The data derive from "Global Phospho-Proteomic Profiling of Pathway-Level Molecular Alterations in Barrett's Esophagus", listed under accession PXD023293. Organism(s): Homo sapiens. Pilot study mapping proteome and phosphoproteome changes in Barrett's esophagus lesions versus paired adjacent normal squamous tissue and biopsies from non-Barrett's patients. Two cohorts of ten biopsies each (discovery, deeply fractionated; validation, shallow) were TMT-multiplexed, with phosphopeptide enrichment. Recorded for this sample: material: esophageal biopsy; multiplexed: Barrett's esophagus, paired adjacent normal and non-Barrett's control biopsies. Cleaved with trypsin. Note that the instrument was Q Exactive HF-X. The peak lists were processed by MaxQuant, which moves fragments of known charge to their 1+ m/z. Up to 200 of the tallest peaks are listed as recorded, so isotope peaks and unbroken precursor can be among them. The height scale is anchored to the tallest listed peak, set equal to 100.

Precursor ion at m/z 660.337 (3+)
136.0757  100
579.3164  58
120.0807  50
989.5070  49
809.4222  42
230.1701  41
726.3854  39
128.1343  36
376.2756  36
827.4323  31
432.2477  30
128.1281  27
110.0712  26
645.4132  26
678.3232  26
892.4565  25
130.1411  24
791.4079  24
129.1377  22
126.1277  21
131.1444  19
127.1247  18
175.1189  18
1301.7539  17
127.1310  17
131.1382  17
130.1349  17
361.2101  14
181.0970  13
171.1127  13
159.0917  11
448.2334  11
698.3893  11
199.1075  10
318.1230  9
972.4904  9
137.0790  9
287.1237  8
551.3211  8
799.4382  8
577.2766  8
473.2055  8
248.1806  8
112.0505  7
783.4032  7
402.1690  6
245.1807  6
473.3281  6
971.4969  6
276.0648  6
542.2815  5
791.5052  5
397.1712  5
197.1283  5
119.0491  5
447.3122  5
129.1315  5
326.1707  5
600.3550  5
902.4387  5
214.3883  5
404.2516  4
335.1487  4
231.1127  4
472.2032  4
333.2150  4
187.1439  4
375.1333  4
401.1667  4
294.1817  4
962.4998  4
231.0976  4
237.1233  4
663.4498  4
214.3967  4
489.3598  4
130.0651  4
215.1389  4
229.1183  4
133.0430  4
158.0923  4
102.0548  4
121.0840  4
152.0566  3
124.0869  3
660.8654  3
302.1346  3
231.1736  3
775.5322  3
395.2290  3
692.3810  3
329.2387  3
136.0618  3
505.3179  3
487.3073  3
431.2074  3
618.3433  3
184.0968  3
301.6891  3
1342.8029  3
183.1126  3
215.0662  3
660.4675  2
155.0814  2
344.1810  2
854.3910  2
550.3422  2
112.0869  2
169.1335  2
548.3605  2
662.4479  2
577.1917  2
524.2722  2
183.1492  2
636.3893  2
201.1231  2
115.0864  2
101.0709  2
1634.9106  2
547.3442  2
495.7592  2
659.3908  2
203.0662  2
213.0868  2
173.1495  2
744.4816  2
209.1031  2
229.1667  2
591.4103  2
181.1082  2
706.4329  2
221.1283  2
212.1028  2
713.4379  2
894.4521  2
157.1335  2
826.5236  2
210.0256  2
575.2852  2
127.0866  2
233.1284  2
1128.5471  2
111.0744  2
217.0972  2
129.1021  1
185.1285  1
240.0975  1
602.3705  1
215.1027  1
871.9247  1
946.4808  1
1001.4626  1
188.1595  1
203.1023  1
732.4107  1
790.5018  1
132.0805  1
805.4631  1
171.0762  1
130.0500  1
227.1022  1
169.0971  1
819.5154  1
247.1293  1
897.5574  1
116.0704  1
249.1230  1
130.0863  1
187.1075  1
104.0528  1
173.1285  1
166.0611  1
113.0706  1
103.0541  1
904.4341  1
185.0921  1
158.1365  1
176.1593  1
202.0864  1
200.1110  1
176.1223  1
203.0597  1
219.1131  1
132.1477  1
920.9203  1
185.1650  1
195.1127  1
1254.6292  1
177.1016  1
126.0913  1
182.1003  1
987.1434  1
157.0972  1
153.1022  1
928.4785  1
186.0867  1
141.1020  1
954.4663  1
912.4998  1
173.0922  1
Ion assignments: 175.1189 -> y1, 335.1487 -> y2, 448.2334 -> y3, 577.2766 -> y4, 678.3232 -> y5, 791.4079 -> y6, 892.4565 -> y7, 989.5070 -> y8, 361.2101 -> b1, 432.2477 -> b2, 579.3164 -> b3, 726.3854 -> b4, 827.4323 -> b5, 158.0923 -> y1-NH3, 318.1230 -> y2-NH3, 431.2074 -> y3-NH3, 971.4969 -> y8-H2O, 809.4222 -> b5-H2O, 972.4904 -> b6-H2O, 333.2150 -> a1, 404.2516 -> a2, 551.3211 -> a3, 698.3893 -> a4, 799.4382 -> a5, 171.1127 -> internal PT-CO, 181.0970 -> internal PT-H2O, 187.1439 -> internal TL-CO, 197.1283 -> internal TL-H2O, 199.1075 -> internal PT, 203.1023 -> internal TE-CO, 213.0868 -> internal TE-H2O, 215.1389 -> internal TL, 219.1131 -> internal AF, 221.1283 -> internal FT-CO, 231.0976 -> internal TE, 231.1127 -> internal FT-H2O, 249.1230 -> internal FT, 326.1707 -> internal LTE-H2O, 344.1810 -> internal LTE, 542.2815 -> internal PTLTE, 102.0548 -> immonium E, 104.0528 -> immonium M, 112.0869 -> immonium R-NH3, 120.0807 -> immonium F, 133.0430 -> immonium C(cam), 136.0757 -> immonium Y, 230.1701 -> tag ion, 126.1277 -> reporter ion, 127.1247 -> reporter ion, 127.1310 -> reporter ion, 128.1281 -> reporter ion, 128.1343 -> reporter ion, 129.1315 -> reporter ion, 129.1377 -> reporter ion, 130.1349 -> reporter ion, 130.1411 -> reporter ion, 131.1382 -> reporter ion, 131.1444 -> reporter ion, 121.0840 -> immonium F+i, 132.1477 -> reporter ion+i, 137.0790 -> immonium Y+i, 176.1223 -> y1+i, 182.1003 -> internal PT-H2O+i, 200.1110 -> internal PT+i, 231.1736 -> tag ion+i
Suggested sequence: [+229.1629]-MAFFTYPTLTEIC[+57.0215]R
How sure: 99%
Molecular formula: C88[13C]4H140N19[15N]O24S2 | Bond coverage: 13 of 13 | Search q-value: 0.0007 | From protein: Importin-11 (IPO11, Q9UI26)